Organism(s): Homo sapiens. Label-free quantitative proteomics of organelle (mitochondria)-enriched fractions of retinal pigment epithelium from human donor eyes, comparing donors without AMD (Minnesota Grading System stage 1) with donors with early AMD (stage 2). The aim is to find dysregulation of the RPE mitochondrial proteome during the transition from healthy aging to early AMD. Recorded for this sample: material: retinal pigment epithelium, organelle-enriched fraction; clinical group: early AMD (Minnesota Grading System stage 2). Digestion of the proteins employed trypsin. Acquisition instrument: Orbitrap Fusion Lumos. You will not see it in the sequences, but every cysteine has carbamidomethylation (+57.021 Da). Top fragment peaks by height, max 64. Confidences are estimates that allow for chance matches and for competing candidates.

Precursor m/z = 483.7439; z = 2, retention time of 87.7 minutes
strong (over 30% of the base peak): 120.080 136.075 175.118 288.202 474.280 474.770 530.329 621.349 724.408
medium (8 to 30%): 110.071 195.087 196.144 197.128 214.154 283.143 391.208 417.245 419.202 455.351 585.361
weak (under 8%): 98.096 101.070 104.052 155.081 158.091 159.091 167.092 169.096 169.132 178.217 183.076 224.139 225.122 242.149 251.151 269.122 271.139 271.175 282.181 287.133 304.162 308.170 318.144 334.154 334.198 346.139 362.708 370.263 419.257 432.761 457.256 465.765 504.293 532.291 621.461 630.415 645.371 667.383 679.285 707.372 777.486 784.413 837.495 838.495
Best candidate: [-18.0106]-EAYFWLR
Estimated confidence: moderate
Explained peaks:
y1 +R	175.118
y2 +L	288.202
y3 +W	474.280
y4 +F	621.349
y5 +Y	784.413
b2 +[-18.0106]-EA	183.076
b3 +Y	346.139
b5 +FW	679.285
y1-17	158.091
y2-17	271.175
y3-17	457.256
a2	155.081
a3	318.144
int(FW)	334.154
immonium F	120.080
immonium Y	136.075
immonium W	159.091